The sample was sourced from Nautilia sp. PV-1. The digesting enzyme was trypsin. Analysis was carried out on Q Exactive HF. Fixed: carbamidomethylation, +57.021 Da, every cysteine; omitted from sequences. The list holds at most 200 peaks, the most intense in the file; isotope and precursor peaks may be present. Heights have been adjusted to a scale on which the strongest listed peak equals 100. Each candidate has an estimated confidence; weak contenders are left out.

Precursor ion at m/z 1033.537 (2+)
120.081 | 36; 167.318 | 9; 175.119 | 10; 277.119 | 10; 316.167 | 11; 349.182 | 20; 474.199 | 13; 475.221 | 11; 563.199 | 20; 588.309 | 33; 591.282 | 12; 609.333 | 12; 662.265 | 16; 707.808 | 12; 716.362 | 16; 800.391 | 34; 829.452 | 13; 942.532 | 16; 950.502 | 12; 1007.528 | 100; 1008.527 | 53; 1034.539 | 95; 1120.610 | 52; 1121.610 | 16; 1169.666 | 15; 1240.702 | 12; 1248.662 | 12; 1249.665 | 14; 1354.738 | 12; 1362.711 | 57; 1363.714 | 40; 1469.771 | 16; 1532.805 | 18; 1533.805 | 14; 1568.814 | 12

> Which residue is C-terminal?
Arginine, written R.

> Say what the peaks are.
Imm-F (120.081); y1 (175.119); internal FE (277.119); b3-H2O (316.167); y3 (349.182); b6 (591.282); y5 (609.333); b8-H2O (800.391); y9 (950.502); y10 (1007.528); y10 isotope (1008.527); y11 (1120.610); y11 isotope (1121.610); y12 (1248.662); y12 isotope (1249.665); y13 (1362.711); y13 isotope (1363.714); y15 (1532.805); y15 isotope (1533.805)

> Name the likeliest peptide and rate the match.
VSFEAGINQLGGNGLFLSSR (confident)

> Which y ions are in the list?
y1, y3, y5, y9, y10, y11, y12, y13 and y15.

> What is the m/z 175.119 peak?
The signal at m/z 175.119 corresponds to y1, namely the last residue (R), charge 1+.

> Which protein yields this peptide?
Ornithine carbamoyltransferase (argF, B9L8K2, Nautilia profundicola), residues 56 to 75.

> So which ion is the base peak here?
Ion: y10. m/z: 1007.528. Corresponds to the last 10 residues (GGNGLFLSSR), charge 1+.